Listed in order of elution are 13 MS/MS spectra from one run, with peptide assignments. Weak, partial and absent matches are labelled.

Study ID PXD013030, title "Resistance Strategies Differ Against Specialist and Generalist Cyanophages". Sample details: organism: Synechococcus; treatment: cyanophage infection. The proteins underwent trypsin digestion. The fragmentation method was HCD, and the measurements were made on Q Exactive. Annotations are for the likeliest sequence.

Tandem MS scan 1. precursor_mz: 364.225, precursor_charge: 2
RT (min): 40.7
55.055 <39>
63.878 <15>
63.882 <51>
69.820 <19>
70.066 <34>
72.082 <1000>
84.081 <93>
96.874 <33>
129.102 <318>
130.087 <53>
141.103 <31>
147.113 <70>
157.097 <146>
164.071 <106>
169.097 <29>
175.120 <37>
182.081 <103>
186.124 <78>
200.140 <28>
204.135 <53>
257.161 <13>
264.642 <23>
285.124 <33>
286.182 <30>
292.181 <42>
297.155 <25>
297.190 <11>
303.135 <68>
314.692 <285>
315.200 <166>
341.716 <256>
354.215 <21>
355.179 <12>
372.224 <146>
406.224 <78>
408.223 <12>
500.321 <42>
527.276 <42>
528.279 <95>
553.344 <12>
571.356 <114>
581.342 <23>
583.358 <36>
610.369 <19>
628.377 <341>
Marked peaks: Imm-V = 72.082, y6+ = 628.377, a2+ = 129.102, y6++ = 314.692, y3+ = 315.200, b2+ = 157.097, y5+ = 571.356, Imm-K-NH3 = 84.081, y1+ = 147.113, y1-NH3+ = 130.087, y4+ = 500.321, Imm-P = 70.066, int. PA-CO = 141.103, y5++ = 286.182, int. PA = 169.097, a3+ = 200.140, b6+ = 581.342, int. AK[+57.0215]P = 354.215, int. AK[+57.0215] = 257.161, a6+ = 553.344, y3-H2O+ = 297.190
Assignment: VGAK[+57.0215]PAK
Posterior probability: 0.35
Alternatives: none
Measured neutral mass: 726.435 Da

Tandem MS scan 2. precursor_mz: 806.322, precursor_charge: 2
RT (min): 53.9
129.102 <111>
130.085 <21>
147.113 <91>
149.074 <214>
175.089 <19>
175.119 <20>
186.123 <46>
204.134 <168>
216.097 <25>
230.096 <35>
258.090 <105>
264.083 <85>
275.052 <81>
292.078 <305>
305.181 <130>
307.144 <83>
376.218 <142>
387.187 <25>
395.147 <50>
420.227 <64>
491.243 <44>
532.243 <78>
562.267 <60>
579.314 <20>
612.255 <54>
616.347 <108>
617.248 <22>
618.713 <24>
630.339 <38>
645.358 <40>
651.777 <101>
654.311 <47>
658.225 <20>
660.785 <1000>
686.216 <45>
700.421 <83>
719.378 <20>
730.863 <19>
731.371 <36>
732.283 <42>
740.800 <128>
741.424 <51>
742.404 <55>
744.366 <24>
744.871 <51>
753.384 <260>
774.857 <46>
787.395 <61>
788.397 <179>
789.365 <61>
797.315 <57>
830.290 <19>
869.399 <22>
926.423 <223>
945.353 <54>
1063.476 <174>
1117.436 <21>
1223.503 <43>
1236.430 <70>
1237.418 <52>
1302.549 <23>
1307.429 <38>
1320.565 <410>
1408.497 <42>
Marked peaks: y12++ = 660.785, y12+ = 1320.565, b2+ = 292.078, y9+ = 926.423, y10+ = 1063.476, y2+ = 204.134, y4+ = 376.218, y3+ = 305.181, y13++ = 740.800, y1-H2O+ = 129.102, int. C[+57.0215]P = 258.090, y12-H2O++ = 651.777, y1+ = 147.113, a2+ = 264.083, y10++ = 532.243, b10+ = 1236.430, precursor-H2O++ = 797.315, y11++ = 612.255, int. PC[+57.0215]H = 395.147, y6+ = 654.311, y2-H2O+ = 186.123, b5+ = 686.216, y5+ = 491.243, y11+ = 1223.503, y13-NH3++ = 732.283, b12+ = 1408.497, int. C[+57.0215]P-CO = 230.096, int. SQ = 216.097, b10++ = 618.713, y12-H2O+ = 1302.549, y8+ = 869.399, y1-NH3+ = 130.085, a5+ = 658.225
Assignment: MC[+57.0215]PC[+57.0215]HGSQYDATGK
Posterior probability: 0.99
Alternatives: none
Modifications: carbamidomethylation on C2 and carbamidomethylation on C4 | Formula: C64H98N20O23S3 | Measured neutral mass: 1610.629 Da

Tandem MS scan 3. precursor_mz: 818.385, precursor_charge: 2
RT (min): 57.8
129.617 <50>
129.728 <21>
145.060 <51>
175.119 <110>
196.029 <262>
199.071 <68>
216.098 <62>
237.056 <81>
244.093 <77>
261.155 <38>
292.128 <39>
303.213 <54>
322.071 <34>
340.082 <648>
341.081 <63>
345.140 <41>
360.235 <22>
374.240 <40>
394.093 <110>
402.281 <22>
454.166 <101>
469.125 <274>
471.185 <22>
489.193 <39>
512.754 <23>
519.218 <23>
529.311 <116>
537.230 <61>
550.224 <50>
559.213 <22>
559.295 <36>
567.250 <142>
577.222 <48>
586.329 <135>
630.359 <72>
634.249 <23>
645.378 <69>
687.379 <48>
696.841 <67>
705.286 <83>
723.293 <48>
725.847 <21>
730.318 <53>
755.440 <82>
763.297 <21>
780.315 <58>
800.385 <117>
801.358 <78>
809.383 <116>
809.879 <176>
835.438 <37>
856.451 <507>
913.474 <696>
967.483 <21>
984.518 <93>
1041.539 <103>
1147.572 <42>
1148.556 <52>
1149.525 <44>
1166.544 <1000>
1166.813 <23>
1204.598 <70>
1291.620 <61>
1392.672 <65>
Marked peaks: nothing assigned
Assignment: none found
Measured neutral mass: 1634.755 Da

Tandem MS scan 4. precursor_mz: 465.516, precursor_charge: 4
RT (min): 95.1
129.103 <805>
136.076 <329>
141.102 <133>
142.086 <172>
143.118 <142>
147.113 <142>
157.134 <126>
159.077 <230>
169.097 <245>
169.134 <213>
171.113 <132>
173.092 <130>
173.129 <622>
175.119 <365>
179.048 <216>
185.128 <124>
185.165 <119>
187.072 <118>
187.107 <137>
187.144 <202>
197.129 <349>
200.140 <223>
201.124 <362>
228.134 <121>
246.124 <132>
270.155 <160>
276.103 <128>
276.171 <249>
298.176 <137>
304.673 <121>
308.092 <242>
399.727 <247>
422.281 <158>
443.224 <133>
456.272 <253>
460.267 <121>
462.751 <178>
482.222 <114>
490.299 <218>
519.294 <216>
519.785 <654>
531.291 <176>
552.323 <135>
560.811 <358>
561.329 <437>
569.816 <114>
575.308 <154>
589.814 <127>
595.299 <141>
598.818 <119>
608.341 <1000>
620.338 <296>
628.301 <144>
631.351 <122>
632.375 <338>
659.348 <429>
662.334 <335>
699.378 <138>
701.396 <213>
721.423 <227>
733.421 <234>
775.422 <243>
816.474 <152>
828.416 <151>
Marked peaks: y5+ = 608.341, y1-H2O+ = 129.103, b11-H2O++ = 560.811, y6+ = 721.423, b10++ = 519.294, b9++ = 462.751, y3+ = 422.281, b6+ = 628.301, y1+ = 147.113, y10++ = 552.323, b4+ = 443.224, y5++ = 304.673, b11++ = 569.816
Assignment: K[+58.0055]GQAGQKPALTIGEFKK
Posterior probability: 0.70
Alternatives: none
Measured neutral mass: 1858.035 Da

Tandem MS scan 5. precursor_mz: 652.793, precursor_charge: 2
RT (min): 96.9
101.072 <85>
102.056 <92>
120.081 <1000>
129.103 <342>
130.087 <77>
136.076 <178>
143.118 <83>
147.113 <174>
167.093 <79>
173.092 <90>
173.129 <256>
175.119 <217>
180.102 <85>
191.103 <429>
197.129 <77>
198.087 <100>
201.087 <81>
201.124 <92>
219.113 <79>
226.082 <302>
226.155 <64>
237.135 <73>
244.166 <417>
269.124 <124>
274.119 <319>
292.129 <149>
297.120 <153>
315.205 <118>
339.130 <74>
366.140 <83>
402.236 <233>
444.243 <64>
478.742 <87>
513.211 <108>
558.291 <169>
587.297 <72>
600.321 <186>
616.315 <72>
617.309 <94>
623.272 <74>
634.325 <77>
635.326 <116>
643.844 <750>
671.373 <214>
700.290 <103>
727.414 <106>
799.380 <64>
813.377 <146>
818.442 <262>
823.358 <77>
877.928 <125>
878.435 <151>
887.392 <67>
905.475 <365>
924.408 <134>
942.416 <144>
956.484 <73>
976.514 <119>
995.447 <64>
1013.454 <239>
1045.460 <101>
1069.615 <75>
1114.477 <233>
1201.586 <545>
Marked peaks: Imm-F = 120.081, y2+ = 191.103, b3-H2O+ = 274.119, y9+ = 1013.454, b10+ = 1114.477, b3+ = 292.129, y7+ = 813.377, y8+ = 942.416, y8-H2O+ = 924.408, y6+ = 700.290, Imm-E = 102.056, y2-H2O+ = 173.092, b7+ = 799.380, y9-H2O+ = 995.447
Assignment: GSFAELH[+57.0215]EGETA
Posterior probability: 0.70
Alternatives: none
Measured neutral mass: 1303.571 Da

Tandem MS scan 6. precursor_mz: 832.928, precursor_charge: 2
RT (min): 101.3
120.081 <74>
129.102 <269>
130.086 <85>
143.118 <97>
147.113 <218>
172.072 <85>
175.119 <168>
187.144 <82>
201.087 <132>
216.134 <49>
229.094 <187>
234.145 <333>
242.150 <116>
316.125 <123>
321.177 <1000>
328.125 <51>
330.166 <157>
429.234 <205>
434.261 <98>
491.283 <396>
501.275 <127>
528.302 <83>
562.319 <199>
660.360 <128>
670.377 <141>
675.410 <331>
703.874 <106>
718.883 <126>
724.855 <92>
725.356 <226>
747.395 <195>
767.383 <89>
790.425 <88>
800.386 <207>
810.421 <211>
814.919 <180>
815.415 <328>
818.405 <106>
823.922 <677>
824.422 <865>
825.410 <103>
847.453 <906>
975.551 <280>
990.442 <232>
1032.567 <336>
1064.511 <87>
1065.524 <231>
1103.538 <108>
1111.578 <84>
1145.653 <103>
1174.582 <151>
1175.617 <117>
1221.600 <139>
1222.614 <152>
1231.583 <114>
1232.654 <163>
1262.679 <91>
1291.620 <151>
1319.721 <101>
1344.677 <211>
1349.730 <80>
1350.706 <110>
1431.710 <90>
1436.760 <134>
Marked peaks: y3+ = 321.177, y9+ = 847.453, precursor-NH3++ = 824.422, precursor-H2O++ = 823.922, y5+ = 491.283, y10+ = 1032.567, y2+ = 234.145, y7+ = 675.410, y1-H2O+ = 129.102, b10+ = 990.442, y1+ = 147.113, b14+ = 1344.677, b8-H2O+ = 800.386, y6+ = 562.319, y15++ = 747.395, b12+ = 1174.582, y13++ = 660.360, int. LAG = 242.150, b13+ = 1231.583, b11+ = 1103.538, y14++ = 703.874, b8+ = 818.405, y11+ = 1145.653, y13+ = 1319.721, y4+ = 434.261, b15+ = 1431.710, y8+ = 790.425, b2+ = 172.072, y1-NH3+ = 130.086, b4-H2O+ = 328.125, y2-H2O+ = 216.134
Assignment: GNSSSSLK[+57.0215]GDLAGISSK
Posterior probability: 0.65
Alternatives: none
Measured neutral mass: 1663.841 Da

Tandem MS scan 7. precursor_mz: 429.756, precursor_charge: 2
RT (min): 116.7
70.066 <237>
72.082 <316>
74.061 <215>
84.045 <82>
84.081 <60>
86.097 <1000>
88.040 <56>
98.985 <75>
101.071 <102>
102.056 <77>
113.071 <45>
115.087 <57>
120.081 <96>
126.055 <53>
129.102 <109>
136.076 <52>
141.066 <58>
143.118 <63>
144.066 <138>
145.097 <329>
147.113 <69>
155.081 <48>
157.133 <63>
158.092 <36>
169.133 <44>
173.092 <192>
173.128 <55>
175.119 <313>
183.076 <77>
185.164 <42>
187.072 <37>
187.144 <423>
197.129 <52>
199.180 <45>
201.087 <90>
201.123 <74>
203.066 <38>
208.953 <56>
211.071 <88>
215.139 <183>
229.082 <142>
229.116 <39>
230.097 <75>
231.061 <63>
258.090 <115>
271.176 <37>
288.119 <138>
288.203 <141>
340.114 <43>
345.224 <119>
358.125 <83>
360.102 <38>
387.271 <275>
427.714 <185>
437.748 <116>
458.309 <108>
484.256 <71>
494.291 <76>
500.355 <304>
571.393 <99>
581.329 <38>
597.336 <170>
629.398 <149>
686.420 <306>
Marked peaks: Imm-L/I = 86.097, a2+ = 145.097, y1+ = 175.119, y6+ = 686.420, a1+ = 74.061, b2+ = 173.092, y2+ = 288.203, b3+ = 288.119, y3+ = 345.224, y4+ = 458.309, y5+ = 571.393, Imm-D = 88.040, b2-H2O+ = 155.081, y2-NH3+ = 271.176, y1-NH3+ = 158.092
Assignment: TADLIGLR
Posterior probability: 0.99
Alternatives: none
Modifications: none | Formula: C37H67N11O12 | Measured neutral mass: 857.497 Da

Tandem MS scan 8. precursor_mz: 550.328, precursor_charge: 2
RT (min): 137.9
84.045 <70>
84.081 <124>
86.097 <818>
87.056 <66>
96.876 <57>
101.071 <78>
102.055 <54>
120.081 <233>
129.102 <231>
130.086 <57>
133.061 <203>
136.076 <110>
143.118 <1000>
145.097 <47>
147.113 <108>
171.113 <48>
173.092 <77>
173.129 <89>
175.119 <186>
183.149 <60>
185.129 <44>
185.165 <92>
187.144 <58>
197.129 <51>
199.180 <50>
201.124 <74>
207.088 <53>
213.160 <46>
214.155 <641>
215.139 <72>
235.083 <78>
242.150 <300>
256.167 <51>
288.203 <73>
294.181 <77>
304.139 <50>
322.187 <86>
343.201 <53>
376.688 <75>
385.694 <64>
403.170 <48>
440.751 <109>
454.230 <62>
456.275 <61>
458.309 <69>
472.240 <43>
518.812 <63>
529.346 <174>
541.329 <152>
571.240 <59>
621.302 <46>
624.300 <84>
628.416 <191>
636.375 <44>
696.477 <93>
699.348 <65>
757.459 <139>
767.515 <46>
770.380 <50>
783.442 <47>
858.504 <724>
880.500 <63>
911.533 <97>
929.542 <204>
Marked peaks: a1+ = 143.118, Imm-L/I = 86.097, y8+ = 858.504, a2+ = 214.155, b2+ = 242.150, y9+ = 929.542, y6+ = 628.416, y1+ = 175.119, y5+ = 529.346, y7+ = 757.459, y9-H2O+ = 911.533, int. VL-CO = 185.165, int. AT = 173.092, y2+ = 288.203, Imm-E-H2O = 84.045, y4+ = 458.309, b4-H2O+ = 454.230, Imm-E = 102.055, b3+ = 343.201, b1+ = 171.113, int. AT-CO = 145.097, int. VL = 213.160, b4+ = 472.240
Assignment: [+57.0215]-LATEVAAVLR
Posterior probability: 0.85
Alternatives: none
Modifications: carbamidomethylation on the N-terminus | Formula: C48H86N14O15 | Measured neutral mass: 1098.641 Da

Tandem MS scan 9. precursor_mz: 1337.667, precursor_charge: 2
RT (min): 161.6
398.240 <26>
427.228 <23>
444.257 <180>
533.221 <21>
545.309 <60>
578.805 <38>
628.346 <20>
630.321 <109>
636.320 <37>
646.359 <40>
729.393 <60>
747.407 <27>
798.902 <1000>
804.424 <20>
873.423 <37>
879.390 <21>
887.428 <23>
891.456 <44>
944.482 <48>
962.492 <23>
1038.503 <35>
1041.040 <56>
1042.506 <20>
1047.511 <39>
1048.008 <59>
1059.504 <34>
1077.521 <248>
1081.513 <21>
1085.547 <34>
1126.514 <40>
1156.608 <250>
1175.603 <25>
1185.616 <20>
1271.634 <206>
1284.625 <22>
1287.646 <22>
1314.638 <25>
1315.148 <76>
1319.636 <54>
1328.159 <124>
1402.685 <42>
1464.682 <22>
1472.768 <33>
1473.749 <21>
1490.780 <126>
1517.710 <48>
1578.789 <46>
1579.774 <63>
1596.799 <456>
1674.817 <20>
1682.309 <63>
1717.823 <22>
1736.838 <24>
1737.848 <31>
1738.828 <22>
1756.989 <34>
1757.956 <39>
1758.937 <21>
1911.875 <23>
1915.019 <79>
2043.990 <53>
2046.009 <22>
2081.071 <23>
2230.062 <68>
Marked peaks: y14++ = 798.902, y14+ = 1596.799, y10+ = 1156.608, b11+ = 1077.521, y11+ = 1271.634, y4+ = 444.257, precursor-H2O++ = 1328.159, y6+ = 630.321, b21+ = 2230.062, y14-NH3+ = 1579.774, b7-H2O+ = 729.393, b5+ = 545.309, b19+ = 2043.990, b10-H2O+ = 944.482, b15+ = 1517.710, y14-H2O+ = 1578.789, b9+ = 891.456, b14+ = 1402.685, b6+ = 646.359, b11-H2O+ = 1059.504, b7+ = 747.407, b4+ = 398.240, b10+ = 962.492, y8+ = 887.428, y4-NH3+ = 427.228, b8+ = 804.424, b6-H2O+ = 628.346, b20-NH3++ = 1042.506
Assignment: VVQAFTTGSADPLDDLRQEGEPTAR at M+1
Posterior probability: 0.99
Alternatives: none
Modifications: none | Formula: C113H181N33O42 | Measured neutral mass: 2673.319 Da (M+1 peak)

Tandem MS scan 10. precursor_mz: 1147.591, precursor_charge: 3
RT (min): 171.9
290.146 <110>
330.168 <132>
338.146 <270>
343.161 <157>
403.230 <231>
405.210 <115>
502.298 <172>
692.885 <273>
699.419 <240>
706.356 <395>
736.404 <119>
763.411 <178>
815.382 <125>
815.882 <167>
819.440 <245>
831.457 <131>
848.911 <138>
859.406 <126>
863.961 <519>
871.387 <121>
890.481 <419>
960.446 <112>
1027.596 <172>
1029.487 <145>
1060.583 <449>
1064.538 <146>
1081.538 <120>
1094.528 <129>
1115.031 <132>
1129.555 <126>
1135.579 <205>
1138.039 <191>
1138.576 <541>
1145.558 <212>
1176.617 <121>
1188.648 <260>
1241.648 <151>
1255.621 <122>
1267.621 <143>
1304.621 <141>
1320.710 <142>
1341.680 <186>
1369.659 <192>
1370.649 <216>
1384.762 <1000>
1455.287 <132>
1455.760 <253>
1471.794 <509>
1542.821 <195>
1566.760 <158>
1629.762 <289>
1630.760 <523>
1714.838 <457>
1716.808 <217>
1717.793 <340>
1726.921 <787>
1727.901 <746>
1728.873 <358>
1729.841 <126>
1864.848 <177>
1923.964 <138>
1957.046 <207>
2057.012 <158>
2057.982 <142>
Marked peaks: y13+ = 1384.762, y17+ = 1726.921, y17++ = 863.961, y14+ = 1471.794, b20+ = 1714.838, y10+ = 1060.583, y8+ = 890.481, y6+ = 706.356, y13++ = 692.885, y11+ = 1188.648, y7+ = 819.440, b14+ = 1145.558, y15+ = 1542.821, b16+ = 1341.680, y15-NH3++ = 763.411, b24+ = 2057.012, int. P[+15.9949]AAS = 343.161, b29-NH3++ = 1267.621, b20-H2O++ = 848.911, b12-H2O+ = 871.387, y14++ = 736.404, y3+ = 405.210, b13+ = 960.446
Assignment: SAASGSAGGGSVAK[+57.0215]PVSNTAP[+15.9949]AASPVQGIALGMIETR
Posterior probability: 0.40
Alternatives: none
Measured neutral mass: 3439.751 Da

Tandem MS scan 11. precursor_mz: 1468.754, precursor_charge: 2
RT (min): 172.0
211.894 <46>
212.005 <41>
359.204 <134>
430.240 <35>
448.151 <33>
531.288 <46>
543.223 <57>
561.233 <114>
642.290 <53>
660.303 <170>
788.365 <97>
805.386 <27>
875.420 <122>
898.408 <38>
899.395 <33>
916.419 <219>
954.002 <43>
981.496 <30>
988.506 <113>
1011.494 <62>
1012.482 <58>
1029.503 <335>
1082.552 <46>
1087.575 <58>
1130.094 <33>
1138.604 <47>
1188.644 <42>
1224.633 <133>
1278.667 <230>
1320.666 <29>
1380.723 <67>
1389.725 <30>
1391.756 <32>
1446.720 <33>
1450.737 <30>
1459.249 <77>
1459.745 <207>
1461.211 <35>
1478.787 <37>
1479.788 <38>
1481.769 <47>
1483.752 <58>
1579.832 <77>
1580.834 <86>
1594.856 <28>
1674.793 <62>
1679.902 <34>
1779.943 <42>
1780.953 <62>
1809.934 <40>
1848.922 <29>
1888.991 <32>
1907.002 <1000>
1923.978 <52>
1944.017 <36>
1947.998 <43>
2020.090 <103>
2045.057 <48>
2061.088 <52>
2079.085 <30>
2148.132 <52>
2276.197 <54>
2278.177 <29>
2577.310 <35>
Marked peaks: y19+ = 1907.002, b9+ = 1029.503, b8+ = 916.419, precursor-NH3++ = 1459.745, b6+ = 660.303, y3+ = 359.204, y11+ = 1224.633, y8+ = 875.420, b5+ = 561.233, y9+ = 988.506, y20+ = 2020.090, b7+ = 788.365, precursor-H2O++ = 1459.249, y13+ = 1380.723, b9-H2O+ = 1011.494, b9-NH3+ = 1012.482, y10+ = 1087.575, b5-H2O+ = 543.223, b6-H2O+ = 642.290, b21+ = 2148.132, b20+ = 2061.088, y14+ = 1481.769, y5+ = 531.288, b19+ = 1947.998, y19++ = 954.002, y18+ = 1809.934, b8-H2O+ = 898.408, b25+ = 2577.310, y4+ = 430.240, b8-NH3+ = 899.395, b4+ = 448.151, y19-H2O+ = 1888.991, b18+ = 1848.922, y15+ = 1594.856
Assignment: SAC[+57.0215]ELVQQIPGGTLTGVHVISQETAPSR at M+1
Posterior probability: 0.99
Alternatives: none
Modifications: carbamidomethylation on C3 | Formula: C124H207N37O43S | Measured neutral mass: 2935.493 Da (M+1 peak)

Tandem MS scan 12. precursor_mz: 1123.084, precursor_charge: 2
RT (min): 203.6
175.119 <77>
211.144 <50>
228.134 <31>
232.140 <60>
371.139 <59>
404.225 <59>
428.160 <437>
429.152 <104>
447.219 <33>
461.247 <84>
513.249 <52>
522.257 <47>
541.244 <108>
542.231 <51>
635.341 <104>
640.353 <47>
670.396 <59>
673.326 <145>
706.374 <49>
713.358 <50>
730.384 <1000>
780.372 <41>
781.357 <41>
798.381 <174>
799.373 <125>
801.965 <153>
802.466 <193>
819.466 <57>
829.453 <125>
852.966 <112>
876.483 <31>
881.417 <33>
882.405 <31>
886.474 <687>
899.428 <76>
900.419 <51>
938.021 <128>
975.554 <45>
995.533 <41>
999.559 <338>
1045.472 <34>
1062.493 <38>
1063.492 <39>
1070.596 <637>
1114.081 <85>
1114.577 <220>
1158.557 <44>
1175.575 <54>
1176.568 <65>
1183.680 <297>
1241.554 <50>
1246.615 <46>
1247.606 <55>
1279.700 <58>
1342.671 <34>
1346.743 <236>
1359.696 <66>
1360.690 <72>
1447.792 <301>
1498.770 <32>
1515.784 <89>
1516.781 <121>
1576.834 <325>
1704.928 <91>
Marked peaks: y7+ = 730.384, y9+ = 886.474, y11+ = 1070.596, b4+ = 428.160, y10+ = 999.559, y15+ = 1576.834, y14+ = 1447.792, y12+ = 1183.680, y13+ = 1346.743, precursor-NH3++ = 1114.577, b7+ = 798.381, y18++ = 938.021, y8+ = 829.453, b14+ M+1 = 1516.781, y16++ = 852.966, b5+ = 541.244, y16+ = 1704.928, b14+ = 1515.784, precursor-H2O++ = 1114.081, y1+ = 175.119, b8+ = 899.428, b12+ M+1 = 1360.690, b12+ = 1359.696, y4+ = 404.225, b3+ = 371.139, b10+ = 1175.575, a5+ = 513.249, y7-NH3+ = 713.358, int. KETY = 522.257, b11+ = 1246.615, b10-NH3+ = 1158.557, b7-H2O+ = 780.372, b7-NH3+ = 781.357, b9+ M+1 = 1063.492, b9+ = 1062.493, b9-NH3+ = 1045.472, b12-NH3+ = 1342.671, b8-H2O+ = 881.417, b14-NH3+ = 1498.770, b8-NH3+ = 882.405, int. LN = 228.134
Assignment: C[+39.9949]LNGLKETYIALGVPTQSAAR
Posterior probability: 0.70
Alternatives: none
Measured neutral mass: 2244.153 Da

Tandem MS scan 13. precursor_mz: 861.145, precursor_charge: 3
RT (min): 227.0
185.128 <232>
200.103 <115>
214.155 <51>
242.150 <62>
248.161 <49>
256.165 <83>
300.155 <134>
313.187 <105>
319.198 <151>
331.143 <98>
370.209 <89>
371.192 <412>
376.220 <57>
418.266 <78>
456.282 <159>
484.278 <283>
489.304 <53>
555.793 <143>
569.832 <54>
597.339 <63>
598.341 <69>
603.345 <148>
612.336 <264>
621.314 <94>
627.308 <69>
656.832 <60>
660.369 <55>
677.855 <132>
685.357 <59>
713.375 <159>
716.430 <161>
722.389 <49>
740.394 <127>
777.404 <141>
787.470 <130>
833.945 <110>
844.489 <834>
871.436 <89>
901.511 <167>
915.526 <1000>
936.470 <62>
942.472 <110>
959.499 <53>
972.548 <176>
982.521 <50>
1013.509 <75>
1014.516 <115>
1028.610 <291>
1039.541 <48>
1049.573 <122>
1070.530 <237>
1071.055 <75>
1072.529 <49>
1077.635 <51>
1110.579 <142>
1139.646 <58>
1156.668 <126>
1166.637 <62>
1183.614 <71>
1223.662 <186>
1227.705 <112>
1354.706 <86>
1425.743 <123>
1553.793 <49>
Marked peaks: y10+ = 915.526, y9+ = 844.489, b4+ = 371.192, y11+ = 1028.610, b5+ = 484.278, b11++ = 612.336, b2+ = 185.128, b11+ = 1223.662, y7+ = 716.430, a5+ = 456.282, b13++ = 713.375, y3+ = 319.198, y6+ = 603.345, b10++ = 555.793, b10+ = 1110.579, b14++ = 777.404, int. IAD = 300.155, b12++ = 677.855, y8+ = 787.470, int. PSK[+57.0215]EQL = 740.394, y12+ = 1156.668, b13+ = 1425.743, y20++ = 1049.573, int. AQ = 200.103, y13+ = 1227.705, b15++ = 833.945, int. AQI = 313.187, int. MAQ = 331.143, int. PSK[+57.0215] = 370.209, b12+ = 1354.706, b3+ = 256.165, y4+ = 418.266, int. PSK[+57.0215]EQ = 627.308, int. QL = 242.150, y12-NH3+ = 1139.646, y12-H2O++ = 569.832, y5+ = 489.304, int. QL-CO = 214.155, b9+ = 982.521, y2+ = 248.161, b14+ = 1553.793
Assignment: AIADLPSK[+57.0215]EQLMAQIAGAINAVATK
Posterior probability: 0.55
Alternatives: AIADLPSKE[+57.0215]QLMAQIAGAINAVATK - 0.15
The site of the modification is ambiguous.
Measured neutral mass: 2580.413 Da